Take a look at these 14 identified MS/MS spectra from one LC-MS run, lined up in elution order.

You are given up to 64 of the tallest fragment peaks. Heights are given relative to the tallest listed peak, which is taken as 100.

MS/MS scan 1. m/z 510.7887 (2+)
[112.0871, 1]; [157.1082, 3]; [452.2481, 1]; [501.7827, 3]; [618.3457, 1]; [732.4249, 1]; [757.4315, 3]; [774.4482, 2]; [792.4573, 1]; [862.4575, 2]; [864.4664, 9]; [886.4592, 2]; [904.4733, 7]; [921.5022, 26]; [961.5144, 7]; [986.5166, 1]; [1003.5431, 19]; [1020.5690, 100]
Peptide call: RPVQHREV
P(correct): 90%
Not ruled out: nothing close
Cleavages seen: 4 of 7
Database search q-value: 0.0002
Fragment matches:
864.4664 → y(7)
618.3457 → b(5)
774.4482 → b(6)
452.2481 → b(7)++
757.4315 → b(6)-NH3
886.4592 → b(7)-NH3
501.7827 → precursor-H2O++
1020.5690 → precursor
112.0871 → immonium R-NH3

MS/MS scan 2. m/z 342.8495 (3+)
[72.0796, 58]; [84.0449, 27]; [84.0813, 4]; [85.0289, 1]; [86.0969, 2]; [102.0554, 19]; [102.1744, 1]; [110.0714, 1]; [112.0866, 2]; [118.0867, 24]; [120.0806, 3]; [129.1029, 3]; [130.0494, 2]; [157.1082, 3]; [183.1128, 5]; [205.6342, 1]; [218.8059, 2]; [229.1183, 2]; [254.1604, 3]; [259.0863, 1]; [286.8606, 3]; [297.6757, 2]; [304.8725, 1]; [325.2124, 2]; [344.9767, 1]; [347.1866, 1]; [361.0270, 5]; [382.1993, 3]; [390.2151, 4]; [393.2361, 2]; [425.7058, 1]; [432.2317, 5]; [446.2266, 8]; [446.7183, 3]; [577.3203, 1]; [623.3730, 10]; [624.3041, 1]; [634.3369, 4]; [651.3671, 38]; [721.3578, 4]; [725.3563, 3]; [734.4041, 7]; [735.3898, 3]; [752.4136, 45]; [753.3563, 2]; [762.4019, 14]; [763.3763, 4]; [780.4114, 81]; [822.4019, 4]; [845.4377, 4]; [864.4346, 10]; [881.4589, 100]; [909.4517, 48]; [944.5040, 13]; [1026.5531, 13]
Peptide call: RPRPSGEEV
P(correct): 99%
Not ruled out: nothing close
Cleavages seen: 6 of 8
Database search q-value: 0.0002
Fragment matches:
118.0867 → y(1)
254.1604 → b(2)
205.6342 → b(3)++
297.6757 → b(5)++
651.3671 → b(6)
780.4114 → b(7)
909.4517 → b(8)
229.1183 → y(2)-H2O
393.2361 → b(3)-NH3
577.3203 → b(5)-NH3
634.3369 → b(6)-NH3
762.4019 → b(7)-H2O
763.3763 → b(7)-NH3
382.1993 → b(7)-NH3++
446.2266 → b(8)-H2O++
446.7183 → b(8)-NH3++
623.3730 → a(6)
752.4136 → a(7)
881.4589 → a(8)
624.3041 → int(PRPSGE)
72.0796 → immonium V
84.0449 → immonium E-H2O
102.0554 → immonium E
112.0866 → immonium R-NH3

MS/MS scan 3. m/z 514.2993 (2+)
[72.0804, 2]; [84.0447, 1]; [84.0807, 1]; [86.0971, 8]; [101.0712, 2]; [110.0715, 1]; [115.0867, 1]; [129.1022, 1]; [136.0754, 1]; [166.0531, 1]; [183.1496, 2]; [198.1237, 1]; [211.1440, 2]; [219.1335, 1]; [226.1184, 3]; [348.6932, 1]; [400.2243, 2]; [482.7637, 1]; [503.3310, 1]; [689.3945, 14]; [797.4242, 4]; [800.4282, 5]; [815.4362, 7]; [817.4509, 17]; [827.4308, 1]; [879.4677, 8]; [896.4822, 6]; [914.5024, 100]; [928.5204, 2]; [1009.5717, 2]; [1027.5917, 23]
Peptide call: IPQGERKTV
P(correct): 99%
Not ruled out: nothing close
Cleavages seen: 5 of 8
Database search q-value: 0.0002
Fragment matches:
219.1335 → y(2)
503.3310 → y(4)
689.3945 → y(6)
817.4509 → y(7)
914.5024 → y(8)
211.1440 → b(2)
800.4282 → y(7)-NH3
400.2243 → y(7)-H2O++
183.1496 → a(2)
1027.5917 → precursor
198.1237 → int(PQ-CO)
226.1184 → int(PQ)
72.0804 → immonium V
84.0447 → immonium E-H2O
84.0807 → immonium K-NH3
86.0971 → immonium L/I
101.0712 → immonium Q

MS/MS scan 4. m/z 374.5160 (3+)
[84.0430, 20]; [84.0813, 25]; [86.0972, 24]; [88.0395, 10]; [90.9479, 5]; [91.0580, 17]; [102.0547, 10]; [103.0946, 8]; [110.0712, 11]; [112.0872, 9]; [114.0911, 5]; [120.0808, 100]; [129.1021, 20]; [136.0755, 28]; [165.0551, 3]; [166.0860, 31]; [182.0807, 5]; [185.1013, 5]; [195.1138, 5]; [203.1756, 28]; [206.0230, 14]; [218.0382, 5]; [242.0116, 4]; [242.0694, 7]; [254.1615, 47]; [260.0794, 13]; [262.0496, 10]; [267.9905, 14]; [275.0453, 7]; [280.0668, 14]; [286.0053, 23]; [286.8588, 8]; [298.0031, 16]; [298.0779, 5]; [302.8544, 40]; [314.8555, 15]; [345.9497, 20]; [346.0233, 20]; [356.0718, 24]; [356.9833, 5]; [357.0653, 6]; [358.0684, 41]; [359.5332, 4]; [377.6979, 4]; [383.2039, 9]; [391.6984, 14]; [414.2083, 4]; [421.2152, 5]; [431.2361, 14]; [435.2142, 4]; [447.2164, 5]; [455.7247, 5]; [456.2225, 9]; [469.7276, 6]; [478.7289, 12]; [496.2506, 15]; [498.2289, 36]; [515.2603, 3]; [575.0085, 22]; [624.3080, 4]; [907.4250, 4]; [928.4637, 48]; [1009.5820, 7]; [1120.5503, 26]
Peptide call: RPEDQRSSF
P(correct): 99%
Not ruled out: nothing close
Cleavages seen: 7 of 8
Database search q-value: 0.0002
Fragment matches:
166.0860 → y(1)
496.2506 → y(4)
624.3080 → y(5)
254.1615 → b(2)
383.2039 → b(3)
498.2289 → b(4)
391.6984 → b(6)++
435.2142 → b(7)++
478.7289 → b(8)++
469.7276 → b(8)-H2O++
84.0430 → immonium E-H2O
88.0395 → immonium D
102.0547 → immonium E
112.0872 → immonium R-NH3
120.0808 → immonium F

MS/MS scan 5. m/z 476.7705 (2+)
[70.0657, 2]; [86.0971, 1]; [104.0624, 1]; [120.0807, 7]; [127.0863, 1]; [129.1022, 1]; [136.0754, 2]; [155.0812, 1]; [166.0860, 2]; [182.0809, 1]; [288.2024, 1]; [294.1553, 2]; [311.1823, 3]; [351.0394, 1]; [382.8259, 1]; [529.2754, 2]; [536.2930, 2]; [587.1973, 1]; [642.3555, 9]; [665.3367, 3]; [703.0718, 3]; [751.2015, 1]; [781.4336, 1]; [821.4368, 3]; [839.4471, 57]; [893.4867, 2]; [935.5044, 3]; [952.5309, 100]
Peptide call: GPRPGAERL
P(correct): 90%
Not ruled out: nothing close
Cleavages seen: 5 of 8
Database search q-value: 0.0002
Fragment matches:
288.2024 → y(2)
642.3555 → y(6)
155.0812 → b(2)
311.1823 → b(3)
536.2930 → b(6)
665.3367 → b(7)
821.4368 → b(8)
781.4336 → y(7)-NH3
294.1553 → b(3)-NH3
127.0863 → a(2)
952.5309 → precursor
70.0657 → immonium P
86.0971 → immonium L/I

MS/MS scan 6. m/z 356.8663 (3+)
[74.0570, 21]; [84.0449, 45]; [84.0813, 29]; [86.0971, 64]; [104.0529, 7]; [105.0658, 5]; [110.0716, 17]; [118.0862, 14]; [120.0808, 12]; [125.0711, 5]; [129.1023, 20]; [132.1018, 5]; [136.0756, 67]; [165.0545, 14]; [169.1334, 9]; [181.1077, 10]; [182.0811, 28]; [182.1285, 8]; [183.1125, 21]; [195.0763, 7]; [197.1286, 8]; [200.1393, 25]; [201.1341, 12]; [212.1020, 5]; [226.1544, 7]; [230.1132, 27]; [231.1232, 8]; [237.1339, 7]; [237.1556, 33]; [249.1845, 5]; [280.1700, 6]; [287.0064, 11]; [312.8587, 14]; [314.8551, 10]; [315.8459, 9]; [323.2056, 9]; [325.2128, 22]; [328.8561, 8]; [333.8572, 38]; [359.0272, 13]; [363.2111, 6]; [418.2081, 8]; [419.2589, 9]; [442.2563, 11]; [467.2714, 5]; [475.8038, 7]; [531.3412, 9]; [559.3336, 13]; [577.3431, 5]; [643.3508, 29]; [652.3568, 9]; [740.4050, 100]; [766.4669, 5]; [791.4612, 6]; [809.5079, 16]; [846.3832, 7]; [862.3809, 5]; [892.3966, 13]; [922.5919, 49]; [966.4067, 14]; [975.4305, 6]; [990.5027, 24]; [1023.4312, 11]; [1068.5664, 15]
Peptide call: TQVPPKHVY
P(correct): 99%
Not ruled out: nothing close
Cleavages seen: 5 of 8
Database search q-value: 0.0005
Fragment matches:
182.0811 → y(1)
418.2081 → y(3)
643.3508 → y(5)
740.4050 → y(6)
230.1132 → b(2)
212.1020 → b(2)-H2O
323.2056 → int(PPK)
363.2111 → int(PKH)
559.3336 → int(PPKHV)
84.0449 → immonium Q-NH3
84.0813 → immonium K-NH3
110.0716 → immonium H
136.0756 → immonium Y

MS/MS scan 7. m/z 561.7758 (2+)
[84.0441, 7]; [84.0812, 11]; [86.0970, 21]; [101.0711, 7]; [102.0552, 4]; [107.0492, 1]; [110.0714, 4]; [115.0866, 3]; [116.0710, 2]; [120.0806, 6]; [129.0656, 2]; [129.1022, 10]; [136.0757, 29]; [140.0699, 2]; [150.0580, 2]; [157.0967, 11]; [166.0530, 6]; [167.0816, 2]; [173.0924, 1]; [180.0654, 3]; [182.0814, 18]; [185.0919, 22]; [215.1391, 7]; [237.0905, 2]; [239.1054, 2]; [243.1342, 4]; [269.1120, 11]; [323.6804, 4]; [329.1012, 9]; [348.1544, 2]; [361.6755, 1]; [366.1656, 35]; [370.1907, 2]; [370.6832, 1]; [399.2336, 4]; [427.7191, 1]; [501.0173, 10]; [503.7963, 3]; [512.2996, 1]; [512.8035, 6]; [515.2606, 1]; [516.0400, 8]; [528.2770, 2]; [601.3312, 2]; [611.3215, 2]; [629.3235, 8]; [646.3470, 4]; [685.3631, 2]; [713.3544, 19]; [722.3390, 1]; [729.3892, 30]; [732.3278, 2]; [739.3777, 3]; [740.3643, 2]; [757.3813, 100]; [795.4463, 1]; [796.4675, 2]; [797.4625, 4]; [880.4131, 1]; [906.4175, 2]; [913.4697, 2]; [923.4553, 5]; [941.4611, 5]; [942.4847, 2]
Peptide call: LERETQPSY
P(correct): 99%
Not ruled out: nothing close
Cleavages seen: 7 of 8
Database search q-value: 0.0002
Fragment matches:
182.0814 → y(1)
269.1120 → y(2)
366.1656 → y(3)
880.4131 → y(7)
243.1342 → b(2)
399.2336 → b(3)
528.2770 → b(4)
629.3235 → b(5)
757.3813 → b(6)
427.7191 → b(7)++
941.4611 → b(8)
348.1544 → y(3)-H2O
739.3777 → b(6)-H2O
740.3643 → b(6)-NH3
370.1907 → b(6)-H2O++
370.6832 → b(6)-NH3++
923.4553 → b(8)-H2O
215.1391 → a(2)
601.3312 → a(5)
729.3892 → a(6)
913.4697 → a(8)
157.0967 → int(PS-CO)
167.0816 → int(PS-H2O)
185.0919 → int(PS)
84.0441 → immonium E-H2O
86.0970 → immonium L/I
101.0711 → immonium Q
102.0552 → immonium E
136.0757 → immonium Y

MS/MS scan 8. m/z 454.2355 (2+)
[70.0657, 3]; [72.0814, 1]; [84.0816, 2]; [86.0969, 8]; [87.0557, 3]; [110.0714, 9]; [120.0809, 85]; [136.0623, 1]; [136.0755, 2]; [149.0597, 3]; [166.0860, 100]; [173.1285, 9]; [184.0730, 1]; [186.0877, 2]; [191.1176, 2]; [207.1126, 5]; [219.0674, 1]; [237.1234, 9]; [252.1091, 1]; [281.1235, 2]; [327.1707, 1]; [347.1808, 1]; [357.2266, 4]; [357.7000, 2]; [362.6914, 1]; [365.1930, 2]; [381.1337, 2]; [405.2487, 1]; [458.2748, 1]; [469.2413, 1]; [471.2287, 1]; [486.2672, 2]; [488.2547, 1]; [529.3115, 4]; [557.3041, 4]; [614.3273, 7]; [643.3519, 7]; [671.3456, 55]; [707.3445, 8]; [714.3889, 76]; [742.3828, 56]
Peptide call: SIREAGGAF
P(correct): 99%
Not ruled out: nothing close
Cleavages seen: 7 of 8
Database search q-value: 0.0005
Fragment matches:
166.0860 → y(1)
237.1234 → y(2)
707.3445 → y(7)
357.2266 → b(3)
486.2672 → b(4)
557.3041 → b(5)
614.3273 → b(6)
671.3456 → b(7)
742.3828 → b(8)
469.2413 → b(4)-NH3
327.1707 → b(7)-H2O++
362.6914 → b(8)-H2O++
173.1285 → a(2)
458.2748 → a(4)
529.3115 → a(5)
643.3519 → a(7)
714.3889 → a(8)
186.0877 → int(AGG)
86.0969 → immonium L/I
120.0809 → immonium F

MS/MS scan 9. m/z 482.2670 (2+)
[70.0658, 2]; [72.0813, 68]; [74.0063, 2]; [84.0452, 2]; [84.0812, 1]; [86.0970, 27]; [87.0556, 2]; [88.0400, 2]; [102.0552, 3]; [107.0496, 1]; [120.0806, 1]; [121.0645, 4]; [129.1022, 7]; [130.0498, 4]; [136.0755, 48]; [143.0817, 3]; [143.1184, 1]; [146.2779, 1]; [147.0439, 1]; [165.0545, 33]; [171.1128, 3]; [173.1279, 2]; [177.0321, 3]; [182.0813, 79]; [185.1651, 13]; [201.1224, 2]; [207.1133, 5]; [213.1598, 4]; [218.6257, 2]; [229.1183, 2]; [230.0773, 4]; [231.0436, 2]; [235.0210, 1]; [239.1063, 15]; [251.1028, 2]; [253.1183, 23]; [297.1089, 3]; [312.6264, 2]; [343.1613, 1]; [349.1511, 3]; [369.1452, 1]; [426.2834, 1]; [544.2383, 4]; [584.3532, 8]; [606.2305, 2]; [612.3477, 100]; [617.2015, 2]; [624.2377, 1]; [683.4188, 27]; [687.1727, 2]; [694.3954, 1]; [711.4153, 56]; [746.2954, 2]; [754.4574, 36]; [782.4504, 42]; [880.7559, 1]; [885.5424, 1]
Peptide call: RVLGGEVAY
P(correct): 95%
Not ruled out: nothing close
Cleavages seen: 4 of 8
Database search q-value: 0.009
Fragment matches:
182.0813 → y(1)
253.1183 → y(2)
426.2834 → b(4)
612.3477 → b(6)
711.4153 → b(7)
782.4504 → b(8)
694.3954 → b(7)-NH3
584.3532 → a(6)
683.4188 → a(7)
754.4574 → a(8)
143.1184 → int(LG-CO)
171.1128 → int(LG)
185.1651 → int(VL-CO)
201.1224 → int(EV-CO)
213.1598 → int(VL)
229.1183 → int(EV)
343.1613 → int(GGEV)
72.0813 → immonium V
84.0452 → immonium E-H2O
86.0970 → immonium L/I
102.0552 → immonium E
136.0755 → immonium Y

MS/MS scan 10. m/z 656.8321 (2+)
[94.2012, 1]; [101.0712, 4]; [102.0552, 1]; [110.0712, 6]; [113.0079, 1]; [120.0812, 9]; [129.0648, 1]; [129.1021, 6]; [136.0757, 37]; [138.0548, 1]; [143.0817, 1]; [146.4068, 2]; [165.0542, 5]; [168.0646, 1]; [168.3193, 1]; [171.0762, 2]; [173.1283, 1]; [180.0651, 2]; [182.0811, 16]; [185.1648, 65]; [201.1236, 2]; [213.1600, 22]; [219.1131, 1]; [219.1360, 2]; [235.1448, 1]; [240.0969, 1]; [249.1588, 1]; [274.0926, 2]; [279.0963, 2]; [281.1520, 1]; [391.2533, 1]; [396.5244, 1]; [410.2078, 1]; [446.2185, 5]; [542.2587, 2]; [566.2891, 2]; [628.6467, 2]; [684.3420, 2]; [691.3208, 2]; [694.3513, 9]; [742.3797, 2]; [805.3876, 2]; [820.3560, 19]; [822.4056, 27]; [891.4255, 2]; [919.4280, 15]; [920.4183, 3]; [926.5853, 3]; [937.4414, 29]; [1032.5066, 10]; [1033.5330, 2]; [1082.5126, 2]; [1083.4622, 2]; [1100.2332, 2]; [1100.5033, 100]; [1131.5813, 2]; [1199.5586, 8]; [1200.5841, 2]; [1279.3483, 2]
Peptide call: LVYDQQREVY
P(correct): 99%
Not ruled out: nothing close
Cleavages seen: 8 of 9
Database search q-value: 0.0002
Fragment matches:
182.0811 → y(1)
281.1520 → y(2)
566.2891 → y(4)
694.3513 → y(5)
822.4056 → y(6)
937.4414 → y(7)
1100.5033 → y(8)
1199.5586 → y(9)
213.1600 → b(2)
1032.5066 → b(8)
1131.5813 → b(9)
805.3876 → y(6)-NH3
919.4280 → y(7)-H2O
920.4183 → y(7)-NH3
1083.4622 → y(8)-NH3
185.1648 → a(2)
279.0963 → int(YD)
101.0712 → immonium Q
102.0552 → immonium E
136.0757 → immonium Y

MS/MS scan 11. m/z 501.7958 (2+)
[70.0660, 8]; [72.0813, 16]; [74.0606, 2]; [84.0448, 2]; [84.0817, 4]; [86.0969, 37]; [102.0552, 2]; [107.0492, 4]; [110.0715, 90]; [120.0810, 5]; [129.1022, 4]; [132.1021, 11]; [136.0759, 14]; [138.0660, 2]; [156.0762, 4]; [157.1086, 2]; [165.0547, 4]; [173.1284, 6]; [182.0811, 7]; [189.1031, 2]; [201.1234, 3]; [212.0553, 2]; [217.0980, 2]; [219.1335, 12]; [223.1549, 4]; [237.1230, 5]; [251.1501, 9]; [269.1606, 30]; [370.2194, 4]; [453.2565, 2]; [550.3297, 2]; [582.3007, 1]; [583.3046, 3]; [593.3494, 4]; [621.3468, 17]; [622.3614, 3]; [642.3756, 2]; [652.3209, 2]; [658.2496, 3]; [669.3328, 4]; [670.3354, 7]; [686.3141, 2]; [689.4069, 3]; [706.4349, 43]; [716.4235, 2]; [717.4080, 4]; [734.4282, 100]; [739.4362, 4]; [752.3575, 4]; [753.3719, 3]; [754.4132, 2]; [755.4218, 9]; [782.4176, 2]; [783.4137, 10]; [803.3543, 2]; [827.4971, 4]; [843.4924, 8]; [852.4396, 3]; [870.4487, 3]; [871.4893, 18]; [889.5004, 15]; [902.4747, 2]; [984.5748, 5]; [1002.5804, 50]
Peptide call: RPQAPALHL
P(correct): 99%
Not ruled out: nothing close
Cleavages seen: 4 of 8
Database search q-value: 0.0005
Fragment matches:
132.1021 → y(1)
269.1606 → y(2)
550.3297 → y(5)
453.2565 → b(4)
621.3468 → b(6)
734.4282 → b(7)
871.4893 → b(8)
251.1501 → y(2)-H2O
716.4235 → b(7)-H2O
717.4080 → b(7)-NH3
593.3494 → a(6)
706.4349 → a(7)
843.4924 → a(8)
1002.5804 → precursor
70.0660 → immonium P
84.0448 → immonium Q-NH3
86.0969 → immonium L/I
110.0715 → immonium H

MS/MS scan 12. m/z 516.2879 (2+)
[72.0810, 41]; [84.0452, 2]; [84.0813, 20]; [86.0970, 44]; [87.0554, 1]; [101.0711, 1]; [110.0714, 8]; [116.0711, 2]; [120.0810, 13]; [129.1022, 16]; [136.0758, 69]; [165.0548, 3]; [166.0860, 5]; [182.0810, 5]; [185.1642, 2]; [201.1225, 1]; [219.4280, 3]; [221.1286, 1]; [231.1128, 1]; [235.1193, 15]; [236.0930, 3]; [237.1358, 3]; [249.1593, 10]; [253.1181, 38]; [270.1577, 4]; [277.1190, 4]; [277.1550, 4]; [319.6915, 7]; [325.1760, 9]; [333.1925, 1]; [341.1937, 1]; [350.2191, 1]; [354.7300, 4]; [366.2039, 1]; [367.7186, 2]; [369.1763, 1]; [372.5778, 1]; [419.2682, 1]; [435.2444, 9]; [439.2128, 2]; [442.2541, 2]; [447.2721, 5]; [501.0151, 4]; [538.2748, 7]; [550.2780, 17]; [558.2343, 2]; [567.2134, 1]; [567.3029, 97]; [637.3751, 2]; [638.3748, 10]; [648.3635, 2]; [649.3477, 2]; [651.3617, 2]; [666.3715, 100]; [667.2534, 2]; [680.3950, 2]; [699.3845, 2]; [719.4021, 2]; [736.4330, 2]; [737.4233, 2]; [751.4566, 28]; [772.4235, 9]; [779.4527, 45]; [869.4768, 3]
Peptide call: KGFPHVIYA
P(correct): 98%
Not ruled out: nothing close
Cleavages seen: 4 of 8
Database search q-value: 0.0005
Fragment matches:
253.1181 → y(2)
366.2039 → y(3)
699.3845 → y(6)
333.1925 → b(3)
567.3029 → b(5)
666.3715 → b(6)
779.4527 → b(7)
550.2780 → b(5)-NH3
648.3635 → b(6)-H2O
649.3477 → b(6)-NH3
325.1760 → b(6)-NH3++
638.3748 → a(6)
751.4566 → a(7)
235.1193 → int(PH)
237.1358 → int(HV)
249.1593 → int(IY-CO)
277.1550 → int(IY)
350.2191 → int(HVI)
447.2721 → int(PHVI)
72.0810 → immonium V
84.0813 → immonium K-NH3
86.0970 → immonium L/I
110.0714 → immonium H
120.0810 → immonium F
136.0758 → immonium Y

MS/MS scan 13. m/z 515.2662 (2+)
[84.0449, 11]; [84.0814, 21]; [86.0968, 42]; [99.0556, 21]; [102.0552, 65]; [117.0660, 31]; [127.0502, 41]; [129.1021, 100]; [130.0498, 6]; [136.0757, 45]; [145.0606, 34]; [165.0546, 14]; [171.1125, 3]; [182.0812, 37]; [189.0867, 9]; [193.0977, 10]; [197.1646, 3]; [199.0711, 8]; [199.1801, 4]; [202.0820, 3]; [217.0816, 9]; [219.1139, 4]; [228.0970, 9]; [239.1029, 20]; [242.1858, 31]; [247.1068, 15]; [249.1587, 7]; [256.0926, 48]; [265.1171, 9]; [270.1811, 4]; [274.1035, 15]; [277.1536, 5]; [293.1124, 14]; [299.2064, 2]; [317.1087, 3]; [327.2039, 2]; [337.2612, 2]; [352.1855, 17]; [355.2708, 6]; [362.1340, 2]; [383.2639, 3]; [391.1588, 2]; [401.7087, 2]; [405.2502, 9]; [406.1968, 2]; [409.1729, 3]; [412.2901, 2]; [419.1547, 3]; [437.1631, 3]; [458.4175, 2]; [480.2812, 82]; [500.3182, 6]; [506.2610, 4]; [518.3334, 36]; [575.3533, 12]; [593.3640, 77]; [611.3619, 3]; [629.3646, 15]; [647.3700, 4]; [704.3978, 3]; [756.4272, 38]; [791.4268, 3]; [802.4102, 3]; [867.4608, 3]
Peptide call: GSEYLKLGY
P(correct): 99%
Not ruled out: nothing close
Cleavages seen: 7 of 8
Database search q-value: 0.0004
Fragment matches:
182.0812 → y(1)
239.1029 → y(2)
352.1855 → y(3)
480.2812 → y(4)
593.3640 → y(5)
756.4272 → y(6)
145.0606 → b(2)
274.1035 → b(3)
437.1631 → b(4)
791.4268 → b(7)
867.4608 → y(7)-H2O
127.0502 → b(2)-H2O
256.0926 → b(3)-H2O
419.1547 → b(4)-H2O
117.0660 → a(2)
409.1729 → a(4)
506.2610 → precursor-H2O++
171.1125 → int(LG)
189.0867 → int(SE-CO)
199.0711 → int(SE-H2O)
217.0816 → int(SE)
242.1858 → int(LK)
249.1587 → int(YL-CO)
265.1171 → int(EY-CO)
277.1536 → int(YL)
293.1124 → int(EY)
299.2064 → int(KLG)
355.2708 → int(LKL)
405.2502 → int(YLK)
406.1968 → int(EYL)
412.2901 → int(LKLG)
518.3334 → int(YLKL)
84.0449 → immonium E-H2O
84.0814 → immonium K-NH3
86.0968 → immonium L/I
102.0552 → immonium E
136.0757 → immonium Y

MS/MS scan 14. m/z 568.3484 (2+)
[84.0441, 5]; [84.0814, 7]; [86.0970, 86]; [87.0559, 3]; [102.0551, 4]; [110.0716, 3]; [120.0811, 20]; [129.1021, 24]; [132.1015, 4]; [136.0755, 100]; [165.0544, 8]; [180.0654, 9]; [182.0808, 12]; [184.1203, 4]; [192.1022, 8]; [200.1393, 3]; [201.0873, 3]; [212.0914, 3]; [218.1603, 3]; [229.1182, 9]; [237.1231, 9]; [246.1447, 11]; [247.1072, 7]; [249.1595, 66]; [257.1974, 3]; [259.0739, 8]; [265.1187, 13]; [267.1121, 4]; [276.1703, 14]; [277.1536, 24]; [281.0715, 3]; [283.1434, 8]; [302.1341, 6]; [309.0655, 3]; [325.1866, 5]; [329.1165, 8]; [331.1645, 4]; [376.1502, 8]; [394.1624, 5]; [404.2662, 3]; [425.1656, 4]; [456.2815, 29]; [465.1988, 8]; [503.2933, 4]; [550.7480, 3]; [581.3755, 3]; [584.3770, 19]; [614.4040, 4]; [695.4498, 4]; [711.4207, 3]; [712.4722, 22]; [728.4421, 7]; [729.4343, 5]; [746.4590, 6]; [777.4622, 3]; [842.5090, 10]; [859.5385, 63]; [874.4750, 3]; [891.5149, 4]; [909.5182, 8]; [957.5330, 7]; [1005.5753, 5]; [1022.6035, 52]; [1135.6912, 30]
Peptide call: IYFKKPLNI
P(correct): 99%
Not ruled out: nothing close
Cleavages seen: 8 of 8
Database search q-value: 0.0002
Fragment matches:
132.1015 → y(1)
246.1447 → y(2)
456.2815 → y(4)
584.3770 → y(5)
712.4722 → y(6)
859.5385 → y(7)
1022.6035 → y(8)
277.1536 → b(2)
777.4622 → b(6)
229.1182 → y(2)-NH3
695.4498 → y(6)-NH3
842.5090 → y(7)-NH3
1005.5753 → y(8)-NH3
503.2933 → y(8)-NH3++
249.1595 → a(2)
1135.6912 → precursor
257.1974 → int(KK)
276.1703 → int(FK)
325.1866 → int(PLN)
404.2662 → int(FKK)
84.0814 → immonium K-NH3
86.0970 → immonium L/I
87.0559 → immonium N
120.0811 → immonium F
136.0755 → immonium Y

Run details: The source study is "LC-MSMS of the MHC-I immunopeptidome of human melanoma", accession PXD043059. Biological source: Homo sapiens. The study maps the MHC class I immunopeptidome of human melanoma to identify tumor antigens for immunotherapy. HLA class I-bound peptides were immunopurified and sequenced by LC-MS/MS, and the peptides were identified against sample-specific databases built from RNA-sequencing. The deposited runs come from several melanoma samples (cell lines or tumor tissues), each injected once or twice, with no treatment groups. Protease: none. Instrument of acquisition: orbitrap.